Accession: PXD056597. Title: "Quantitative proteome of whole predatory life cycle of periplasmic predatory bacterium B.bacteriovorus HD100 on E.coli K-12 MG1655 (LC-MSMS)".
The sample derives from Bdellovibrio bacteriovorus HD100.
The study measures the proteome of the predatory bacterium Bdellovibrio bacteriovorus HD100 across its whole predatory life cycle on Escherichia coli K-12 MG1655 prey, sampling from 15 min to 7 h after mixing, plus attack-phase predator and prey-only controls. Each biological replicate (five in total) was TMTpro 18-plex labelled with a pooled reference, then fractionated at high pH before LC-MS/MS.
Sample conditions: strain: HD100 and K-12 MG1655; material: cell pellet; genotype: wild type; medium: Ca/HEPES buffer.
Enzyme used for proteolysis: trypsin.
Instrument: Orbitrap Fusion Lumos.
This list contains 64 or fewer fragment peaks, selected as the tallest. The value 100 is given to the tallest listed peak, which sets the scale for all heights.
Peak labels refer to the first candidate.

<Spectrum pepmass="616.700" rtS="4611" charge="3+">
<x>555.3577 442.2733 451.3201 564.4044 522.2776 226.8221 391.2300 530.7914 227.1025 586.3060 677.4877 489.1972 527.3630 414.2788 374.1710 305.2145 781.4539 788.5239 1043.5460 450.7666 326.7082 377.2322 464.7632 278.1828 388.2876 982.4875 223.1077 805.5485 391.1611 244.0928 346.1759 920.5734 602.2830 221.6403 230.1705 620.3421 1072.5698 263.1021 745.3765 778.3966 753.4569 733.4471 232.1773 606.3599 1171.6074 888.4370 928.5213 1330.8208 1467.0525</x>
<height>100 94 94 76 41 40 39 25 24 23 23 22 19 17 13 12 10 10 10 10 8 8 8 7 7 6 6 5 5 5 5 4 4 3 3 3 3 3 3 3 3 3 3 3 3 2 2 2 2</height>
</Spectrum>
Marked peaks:
  451.32 y1 +K[TMTpro]
  564.40 y2 +I
  677.49 y3 +L
  805.55 y4 +Q
  920.57 y5 +D
  442.27 b1 +[TMTpro]-H
  221.64 b1++
  555.36 b2 +L
  278.18 b2++
  326.71 b3++ +P
  781.45 b4 +E
  391.23 b4++
  928.52 b5 +F
  464.76 b5++
  1043.55 b6 +D
  522.28 b6++
  1171.61 b7 +Q
  586.31 b7++
  788.52 y4-NH3
  414.28 a1
  527.36 a2
  753.46 a4
  227.10 PE internal
  244.09 DQ internal
  263.10 FD internal
  374.17 PEF internal
  391.16 FDQ internal
  489.20 PEFD internal
  305.21 intact tag
Proposed peptide: [TMTpro]-HLPEFDQLIK[TMTpro]
Confidence in the match: confident
Modified residues: a TMTpro tag on the N-terminus and a TMTpro tag on K10
Share of listed intensity explained: 83%
Backbone bonds with an ion: 9 of 9
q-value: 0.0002
From protein: Putative cAMP-dependent protein kinase (Bd1502, Q6MMX0)
Protein's organism: Bdellovibrio bacteriovorus
Neutral mass: 1847.078 Da
Residues the ladder does not order: none